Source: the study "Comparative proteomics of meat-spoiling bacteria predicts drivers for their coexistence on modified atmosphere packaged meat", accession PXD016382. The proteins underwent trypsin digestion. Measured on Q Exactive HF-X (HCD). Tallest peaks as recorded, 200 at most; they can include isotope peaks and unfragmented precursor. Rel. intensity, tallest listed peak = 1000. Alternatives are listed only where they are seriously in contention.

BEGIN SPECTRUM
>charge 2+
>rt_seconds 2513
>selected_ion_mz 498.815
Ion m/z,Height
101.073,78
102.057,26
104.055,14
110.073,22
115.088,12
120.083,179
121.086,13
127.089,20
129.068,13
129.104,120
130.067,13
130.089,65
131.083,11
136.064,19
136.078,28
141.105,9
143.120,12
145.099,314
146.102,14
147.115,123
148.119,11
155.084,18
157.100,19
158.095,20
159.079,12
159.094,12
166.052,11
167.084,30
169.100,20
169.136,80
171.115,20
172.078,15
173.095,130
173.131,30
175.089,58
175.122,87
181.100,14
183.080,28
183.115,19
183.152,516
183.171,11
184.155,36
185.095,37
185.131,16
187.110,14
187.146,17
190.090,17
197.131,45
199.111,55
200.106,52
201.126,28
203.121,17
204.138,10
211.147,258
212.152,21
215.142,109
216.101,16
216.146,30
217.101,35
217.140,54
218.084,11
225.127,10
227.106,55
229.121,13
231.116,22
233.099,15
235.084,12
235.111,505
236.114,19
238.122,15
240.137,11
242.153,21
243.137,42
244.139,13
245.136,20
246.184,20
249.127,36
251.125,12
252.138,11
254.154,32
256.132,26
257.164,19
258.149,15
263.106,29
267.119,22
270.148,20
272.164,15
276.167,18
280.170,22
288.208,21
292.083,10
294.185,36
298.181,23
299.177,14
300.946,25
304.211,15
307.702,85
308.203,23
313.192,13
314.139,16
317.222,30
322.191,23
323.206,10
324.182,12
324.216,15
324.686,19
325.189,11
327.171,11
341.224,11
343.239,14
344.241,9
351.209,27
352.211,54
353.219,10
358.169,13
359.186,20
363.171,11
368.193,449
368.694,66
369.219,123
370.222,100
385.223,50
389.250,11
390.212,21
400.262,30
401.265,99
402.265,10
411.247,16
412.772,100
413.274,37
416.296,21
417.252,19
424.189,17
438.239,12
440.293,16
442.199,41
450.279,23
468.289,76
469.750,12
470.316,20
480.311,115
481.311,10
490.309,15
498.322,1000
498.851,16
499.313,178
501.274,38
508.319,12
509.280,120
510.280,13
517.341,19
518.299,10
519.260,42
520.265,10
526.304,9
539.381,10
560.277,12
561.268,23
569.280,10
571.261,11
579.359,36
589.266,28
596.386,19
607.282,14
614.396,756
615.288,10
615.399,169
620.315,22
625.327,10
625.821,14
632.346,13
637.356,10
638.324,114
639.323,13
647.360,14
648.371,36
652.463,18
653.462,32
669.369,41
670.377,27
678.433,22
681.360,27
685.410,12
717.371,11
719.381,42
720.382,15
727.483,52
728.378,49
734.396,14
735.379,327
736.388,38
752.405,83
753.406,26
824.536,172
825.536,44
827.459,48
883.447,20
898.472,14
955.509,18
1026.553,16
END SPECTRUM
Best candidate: TAPLPTVAVK, 0.99
Monoisotopic mass: 995.6015 Da
Share of listed intensity explained: 27%
Backbone bonds with an ion: 8 of 9
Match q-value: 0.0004
Assignments: 147.12 y1 +K | 246.18 y2 +V | 317.22 y3 +A | 416.30 y4 +V | 517.34 y5 +T | 614.40 y6 +P | 307.70 y6^2+ | 727.48 y7 +L | 824.54 y8 +P | 412.77 y8^2+ | 173.10 b2 +TA | 270.15 b3 +P | 129.10 y1-H2O | 130.09 y1-NH3 | 596.39 y6-H2O | 155.08 b2-H2O | 252.14 b3-H2O | 145.10 a2 | 242.15 a3 | 254.15 TVA-H2O internal | 272.16 TVA internal | 280.17 PTV-H2O internal | 298.18 PTV internal | 308.20 PLP internal | 369.22 PTVA internal | 468.29 PTVAV internal | 508.32 PLPTV internal | 579.36 PLPTVA internal | 146.10 a2 13C | 148.12 y1 13C | 413.27 y8^2+ 13C | 615.40 y6 13C | 825.54 y8 13C